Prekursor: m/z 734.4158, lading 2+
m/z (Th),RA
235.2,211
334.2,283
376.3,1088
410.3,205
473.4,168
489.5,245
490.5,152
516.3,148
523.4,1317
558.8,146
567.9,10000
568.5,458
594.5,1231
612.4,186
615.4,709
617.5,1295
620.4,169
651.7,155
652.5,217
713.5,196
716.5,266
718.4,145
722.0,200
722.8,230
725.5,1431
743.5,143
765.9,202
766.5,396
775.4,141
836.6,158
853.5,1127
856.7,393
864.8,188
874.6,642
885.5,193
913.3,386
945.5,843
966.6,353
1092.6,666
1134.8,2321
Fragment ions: 376.3 -> y1; 523.4 -> y2; 594.5 -> y3; 853.5 -> y5; 966.6 -> y6; 1134.8 -> y8; 567.9 -> y8 2+; 617.5 -> y9 2+; 235.2 -> b2; 334.2 -> b3; 615.4 -> b6; 743.5 -> b7; 874.6 -> b8; 945.5 -> b9; 1092.6 -> b10
Proposed sequence: AYVPALQMAFK[+229.1629]
Estimated confidence: confident, 99%
Competing matches: none close
PTMs: a TMT 6/10/11-plex tag on K11; Elemental formula: C67[13C]4H111N14[15N]O16S; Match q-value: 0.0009; Protein match: DNA-dependent protein kinase catalytic subunit (PRKDC, P78527); Protein positions: 747-757; Protein's organism: Homo sapiens

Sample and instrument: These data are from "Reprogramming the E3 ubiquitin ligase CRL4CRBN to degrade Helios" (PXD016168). This sample is of Homo sapiens origin. Sample details: run type: fraction series; strain: Jurkat; material: cells; health: T-cell acute lymphoblastic leukemia cell line; time: 4 hours; tmt channels: vehicle (DMSO) x3, ALV1 1 µM, ALV2 1 µM; fraction: 24. The peptides result from digestion with trypsin. MS/MS on Orbitrap Fusion Lumos, fragmentation by CID. MS2 resolution: low (0.5 m/z tolerance).